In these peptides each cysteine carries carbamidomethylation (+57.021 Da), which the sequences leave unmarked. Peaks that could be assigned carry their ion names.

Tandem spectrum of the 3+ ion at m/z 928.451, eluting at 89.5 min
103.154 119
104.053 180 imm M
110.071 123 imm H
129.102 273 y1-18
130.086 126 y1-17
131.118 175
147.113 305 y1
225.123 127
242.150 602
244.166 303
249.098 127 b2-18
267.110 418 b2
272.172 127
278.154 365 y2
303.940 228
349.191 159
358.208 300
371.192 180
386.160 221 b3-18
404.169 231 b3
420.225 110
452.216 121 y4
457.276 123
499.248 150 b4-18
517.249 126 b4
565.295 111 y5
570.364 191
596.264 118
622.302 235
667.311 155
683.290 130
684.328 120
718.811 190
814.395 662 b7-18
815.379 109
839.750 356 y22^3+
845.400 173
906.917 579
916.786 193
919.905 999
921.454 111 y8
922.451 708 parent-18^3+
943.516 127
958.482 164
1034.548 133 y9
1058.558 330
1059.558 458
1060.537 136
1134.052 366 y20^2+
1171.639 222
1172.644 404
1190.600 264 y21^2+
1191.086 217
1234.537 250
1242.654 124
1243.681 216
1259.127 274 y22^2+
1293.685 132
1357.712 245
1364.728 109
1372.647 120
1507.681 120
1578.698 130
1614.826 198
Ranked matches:
* EHHLSEVQNMASEEKLEQVLSSMK	fairly high
Modifications: none; Chemical formula: C116H191N33O42S2; Monoisotopic mass: 2782.3266 Da; Matched intensity: 38%; Source protein: Isocitrate dehydrogenase [NAD] subunit, mitochondrial (Idh3b, Q91VA7); Position in protein: 81-104; Measured neutral mass: 2782.331 Da; Stretches of unproven order: E1-H2, S5-K15, E17-V19
Looks chimeric with: LQEQNAIDMEIIVNPK [z=2] - b2 242.150, y2 244.166, y3 358.208, b3 371.192, y4 457.276, y5 570.364, b6 684.328, y9 1058.558, y10 1171.639

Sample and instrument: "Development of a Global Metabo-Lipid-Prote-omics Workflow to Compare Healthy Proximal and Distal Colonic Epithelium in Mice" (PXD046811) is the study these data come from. The sample was prepared from Mus musculus. Enzyme used for proteolysis: trypsin. Recorded with HCD fragmentation (instrument: Q Exactive HF-X).